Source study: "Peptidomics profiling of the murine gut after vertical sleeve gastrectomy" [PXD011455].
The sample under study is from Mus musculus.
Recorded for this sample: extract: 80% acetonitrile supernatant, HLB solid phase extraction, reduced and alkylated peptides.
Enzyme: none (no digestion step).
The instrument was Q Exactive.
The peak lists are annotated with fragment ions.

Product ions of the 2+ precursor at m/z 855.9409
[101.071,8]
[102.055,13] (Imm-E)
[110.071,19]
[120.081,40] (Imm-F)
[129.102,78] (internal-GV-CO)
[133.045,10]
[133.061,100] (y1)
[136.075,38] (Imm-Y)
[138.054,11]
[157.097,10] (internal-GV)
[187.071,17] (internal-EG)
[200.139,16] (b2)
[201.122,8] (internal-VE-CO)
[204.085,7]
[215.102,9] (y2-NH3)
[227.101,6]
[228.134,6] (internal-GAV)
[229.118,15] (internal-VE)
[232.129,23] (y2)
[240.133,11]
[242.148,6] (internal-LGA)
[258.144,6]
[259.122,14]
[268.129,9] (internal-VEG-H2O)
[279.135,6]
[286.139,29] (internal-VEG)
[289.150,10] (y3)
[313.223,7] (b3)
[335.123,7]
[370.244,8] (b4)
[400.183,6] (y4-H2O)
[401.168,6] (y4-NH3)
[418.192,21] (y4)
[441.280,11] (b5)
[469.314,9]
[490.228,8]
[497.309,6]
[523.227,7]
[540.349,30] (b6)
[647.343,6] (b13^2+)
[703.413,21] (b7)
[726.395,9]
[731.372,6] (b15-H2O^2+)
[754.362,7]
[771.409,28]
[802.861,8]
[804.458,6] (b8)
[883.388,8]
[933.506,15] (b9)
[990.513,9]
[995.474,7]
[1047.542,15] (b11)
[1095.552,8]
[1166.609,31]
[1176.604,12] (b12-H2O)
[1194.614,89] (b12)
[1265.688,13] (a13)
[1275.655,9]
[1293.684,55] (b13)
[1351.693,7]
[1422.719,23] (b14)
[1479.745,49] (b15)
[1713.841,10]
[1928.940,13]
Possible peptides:
#1 AKLGAVYTEGGFVEGVN - confident, 99%
PTMs: none
Molecular formula: C77H119N19O25
Monoisotopic mass: 1709.8625 Da
Mass error: +2.8 ppm
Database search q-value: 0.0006
Taxon: Mus musculus
Neutral mass: 1709.867 Da
Residues the ladder does not order: A1-K2